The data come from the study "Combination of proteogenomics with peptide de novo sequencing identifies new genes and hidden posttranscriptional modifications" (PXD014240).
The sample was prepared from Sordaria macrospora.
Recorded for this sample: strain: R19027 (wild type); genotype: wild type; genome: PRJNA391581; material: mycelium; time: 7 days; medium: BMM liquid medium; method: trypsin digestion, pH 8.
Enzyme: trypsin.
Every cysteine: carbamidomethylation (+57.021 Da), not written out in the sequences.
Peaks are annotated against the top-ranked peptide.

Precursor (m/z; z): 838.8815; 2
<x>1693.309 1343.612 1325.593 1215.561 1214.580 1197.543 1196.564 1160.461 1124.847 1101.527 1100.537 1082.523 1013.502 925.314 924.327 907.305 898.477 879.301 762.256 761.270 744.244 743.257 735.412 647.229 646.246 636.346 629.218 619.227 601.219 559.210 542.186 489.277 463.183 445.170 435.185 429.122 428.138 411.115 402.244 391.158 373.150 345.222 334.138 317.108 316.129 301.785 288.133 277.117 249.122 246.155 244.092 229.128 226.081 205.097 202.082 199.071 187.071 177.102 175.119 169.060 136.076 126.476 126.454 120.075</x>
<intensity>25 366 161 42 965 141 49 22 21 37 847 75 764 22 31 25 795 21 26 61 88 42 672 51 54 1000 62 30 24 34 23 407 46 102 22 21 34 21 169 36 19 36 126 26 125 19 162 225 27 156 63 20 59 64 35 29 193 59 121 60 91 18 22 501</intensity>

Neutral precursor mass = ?
The value is 1675.748 Da, the product of (m/z − 1.00728) and 2.

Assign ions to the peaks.
| m/z | ion |
|---|---|
| 175.119 | y1 |
| 246.155 | y2 |
| 345.222 | y3 |
| 402.244 | y4 |
| 489.277 | y5 |
| 636.346 | y6 |
| 735.412 | y7 |
| 898.477 | y8 |
| 1013.502 | y9 |
| 1100.537 | y10 |
| 1214.580 | y11 |
| 1343.612 | y12 |
| 187.071 | b2 |
| 334.138 | b3 |
| 463.183 | b4 |
| 229.128 | y2-NH3 |
| 1082.523 | y10-H2O |
| 1196.564 | y11-H2O |
| 1197.543 | y11-NH3 |
| 169.060 | b2-H2O |
| 316.129 | b3-H2O |
| 445.170 | b4-H2O |
| 559.210 | b5-H2O |
| 646.246 | b6-H2O |
| 647.229 | b6-NH3 |
| 761.270 | b7-H2O |
| 762.256 | b7-NH3 |
| 924.327 | b8-H2O |
| 925.314 | b8-NH3 |
| 435.185 | a4 |
| 177.102 | internal GF-CO |
| 202.082 | internal NS |
| 205.097 | internal GF |
| 226.081 | internal EN-H2O |
| 244.092 | internal EN |
| 249.122 | internal FE-CO |
| 277.117 | internal FE |
| 317.108 | internal NSD |
| 373.150 | internal FEN-H2O |
| 391.158 | internal FEN |
| 136.076 | immonium Y |

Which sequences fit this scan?
EGFENSDYVFSGVAR
Match confidence: 99%

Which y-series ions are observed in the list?
y1, y2, y3, y4, y5, y6, y7, y8, y9, y10, y11 and y12.

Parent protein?
xanthine dehydrogenase (SMACR_04084, A0A8S8ZLZ7), residues 747 to 761.

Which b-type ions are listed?
b2, b3 and b4.

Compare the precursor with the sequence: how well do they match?
Calculated m/z 838.8812 implies an error of +0.4 ppm.